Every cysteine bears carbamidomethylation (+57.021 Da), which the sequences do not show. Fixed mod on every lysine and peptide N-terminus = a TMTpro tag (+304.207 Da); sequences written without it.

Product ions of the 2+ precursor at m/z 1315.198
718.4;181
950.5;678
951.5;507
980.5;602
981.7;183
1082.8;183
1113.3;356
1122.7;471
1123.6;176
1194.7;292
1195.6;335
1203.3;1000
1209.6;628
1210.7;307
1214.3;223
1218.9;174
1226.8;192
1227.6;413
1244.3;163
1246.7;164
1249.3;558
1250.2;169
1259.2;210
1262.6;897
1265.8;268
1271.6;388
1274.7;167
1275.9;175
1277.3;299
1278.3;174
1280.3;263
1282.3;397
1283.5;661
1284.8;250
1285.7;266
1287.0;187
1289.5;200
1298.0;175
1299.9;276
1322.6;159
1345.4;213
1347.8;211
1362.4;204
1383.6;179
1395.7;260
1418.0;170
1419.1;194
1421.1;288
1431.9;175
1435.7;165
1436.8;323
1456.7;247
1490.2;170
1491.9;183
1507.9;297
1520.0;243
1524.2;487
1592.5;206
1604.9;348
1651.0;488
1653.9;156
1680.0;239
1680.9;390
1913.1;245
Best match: GLQDFDTLLLSGDGNTLYVGAR (prob. 90%)
Formula: C110[13C]7H186N28[15N]2O38
Monoisotopic mass: 2628.3720 Da
Share of listed intensity explained: 25%
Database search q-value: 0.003
Source protein: Semaphorin-4A (SEMA4A, Q9H3S1)
Position in protein: 60-81
Precursor neutral mass: 2628.381 Da
Order not fixed by the main ion series: G1-D4, F5-D6, T7-L8, G12-D13, G14-R22
Fragment ions: b4 at 718.4 | y9 at 950.5 | y9 M+1 at 951.5 | b6 at 980.5 | b6 M+1 at 981.7 | y11 at 1122.7 | y11 M+1 at 1123.6 | b8 at 1194.7 | y12 at 1209.6 | y12 M+1 at 1210.7 | y13 at 1322.6 | y14 at 1435.7 | b11 at 1507.9 | b13 at 1680.0

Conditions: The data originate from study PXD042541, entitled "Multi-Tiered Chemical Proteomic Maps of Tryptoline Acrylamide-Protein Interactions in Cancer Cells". Sample species: Homo sapiens. The sample: strain: Ramos; material: cells. For digestion, trypsin was used. Fragmentation type: CID. Fragment tolerance: 0.5 m/z.